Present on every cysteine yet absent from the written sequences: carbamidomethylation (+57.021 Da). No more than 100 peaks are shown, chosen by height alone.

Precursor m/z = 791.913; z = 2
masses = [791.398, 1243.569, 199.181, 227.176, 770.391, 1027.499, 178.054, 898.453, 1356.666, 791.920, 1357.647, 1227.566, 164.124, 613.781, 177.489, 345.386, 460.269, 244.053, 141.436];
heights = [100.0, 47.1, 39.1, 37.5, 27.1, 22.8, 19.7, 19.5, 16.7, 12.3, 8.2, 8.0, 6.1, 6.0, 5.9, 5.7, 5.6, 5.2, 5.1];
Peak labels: 770.39 -> y7, 898.45 -> y8, 1027.50 -> y9, 1243.57 -> y11, 1356.67 -> y12, 227.18 -> b2, 613.78 -> y11-17^2+, 199.18 -> a2, 791.92 -> precursor^2+
Best match: IIISEEQGLNSHSR, probability 0.90
Elemental formula: C66H111N21O24
Monoisotopic mass: 1581.8111 Da
Explained intensity: 57%
Bonds covered: 5 of 13
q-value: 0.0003
Order not fixed by the main ion series: S4-E5, G8-R14

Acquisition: The material is from Enterobacter cloacae. Recorded for this sample: strain: ATCC 23355; material: cell lysate; extract: streptavidin enrichment of click-labelled proteins. Digestion protease: trypsin. Measured on Q Exactive Plus. Fragment m/z values are singly charged equivalents where a charge could be assigned, and as recorded otherwise.